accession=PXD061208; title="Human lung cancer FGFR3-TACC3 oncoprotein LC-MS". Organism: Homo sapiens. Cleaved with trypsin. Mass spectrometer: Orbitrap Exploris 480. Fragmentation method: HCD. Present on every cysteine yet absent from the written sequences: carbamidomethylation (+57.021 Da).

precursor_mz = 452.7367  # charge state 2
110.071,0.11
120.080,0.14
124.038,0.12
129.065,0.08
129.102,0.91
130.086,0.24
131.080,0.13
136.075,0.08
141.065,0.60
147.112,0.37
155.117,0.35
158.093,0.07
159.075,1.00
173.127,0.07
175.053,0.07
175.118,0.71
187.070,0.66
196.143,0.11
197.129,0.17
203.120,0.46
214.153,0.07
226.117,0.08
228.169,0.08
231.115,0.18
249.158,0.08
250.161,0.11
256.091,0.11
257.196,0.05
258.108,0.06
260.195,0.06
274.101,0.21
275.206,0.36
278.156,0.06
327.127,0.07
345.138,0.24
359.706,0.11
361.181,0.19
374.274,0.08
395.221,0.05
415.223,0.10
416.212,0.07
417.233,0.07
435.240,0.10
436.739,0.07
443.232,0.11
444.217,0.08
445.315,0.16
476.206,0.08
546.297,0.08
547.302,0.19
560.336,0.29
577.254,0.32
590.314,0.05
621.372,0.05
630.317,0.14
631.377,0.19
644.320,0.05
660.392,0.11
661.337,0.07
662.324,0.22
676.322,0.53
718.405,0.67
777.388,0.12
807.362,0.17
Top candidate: GESADAVKK (confidence 99%)
Mods: none | Calculated mass: 903.4662 Da | Cleavages seen: 7 of 8 | Protein's organism: Homo sapiens | Neutral mass: 903.459 Da | Peptide ends: one end was not made by the enzyme | Residues whose order the peaks leave open: G1-E2
What each peak is:
129.10: y1-H2O
130.09: y1-NH3
147.11: y1
159.08: a2
187.07: b2
256.09: b3-H2O
257.20: y2-H2O
258.11: internal ADA
274.10: b3
275.21: y2
327.13: b4-H2O
345.14: b4
359.71: y7²⁺
374.27: y3
415.22: y8-H2O²⁺
445.32: y4
560.34: y5
631.38: y6
718.41: y7